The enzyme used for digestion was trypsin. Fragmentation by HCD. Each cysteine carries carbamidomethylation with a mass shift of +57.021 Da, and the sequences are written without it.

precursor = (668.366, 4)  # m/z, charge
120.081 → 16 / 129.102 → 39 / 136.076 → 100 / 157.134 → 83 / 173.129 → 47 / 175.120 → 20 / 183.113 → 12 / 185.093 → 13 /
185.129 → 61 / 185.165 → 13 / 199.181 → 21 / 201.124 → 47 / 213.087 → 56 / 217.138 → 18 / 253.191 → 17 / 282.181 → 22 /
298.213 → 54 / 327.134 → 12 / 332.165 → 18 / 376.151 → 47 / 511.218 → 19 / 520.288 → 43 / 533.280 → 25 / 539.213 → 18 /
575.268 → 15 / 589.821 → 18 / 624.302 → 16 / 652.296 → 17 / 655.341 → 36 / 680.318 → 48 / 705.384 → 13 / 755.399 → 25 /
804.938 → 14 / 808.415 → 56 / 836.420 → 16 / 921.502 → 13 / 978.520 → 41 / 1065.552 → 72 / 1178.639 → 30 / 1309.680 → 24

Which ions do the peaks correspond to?
immonium F 120.08, immonium Y 136.08, a2 157.13, internal VT-CO 173.13, y1 175.12, internal VT-H2O 183.11, internal PD-CO 185.09, b2 185.13, internal VT 201.12, internal PD 213.09, b3 298.21, internal YY 327.13, internal TVM 332.17, internal PDY 376.15, y4 520.29, y9++ 533.28, internal PDYY 539.21, y10++ 589.82, internal PDYYL 652.30, y11++ 655.34, y5 680.32, y13++ 755.40, y14++ 804.94, y6 808.42, y7 921.50, y8 978.52, y9 1065.55, y10 1178.64, y11 1309.68

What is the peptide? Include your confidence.
ALLLPDYYLVTVMLSGIKCPTFR
ID confidence: very high, 99%

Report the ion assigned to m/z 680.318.
The peak at m/z 680.318 belongs to y5, i.e. the last 5 residues (CPTFR), charge 1+.

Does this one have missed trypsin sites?
1, on the C-terminal side of K18.

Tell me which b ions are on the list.
b2 and b3.

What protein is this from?
Staphylococcal nuclease domain-containing protein 1 (SND1, Q7KZF4), residues 210 to 232.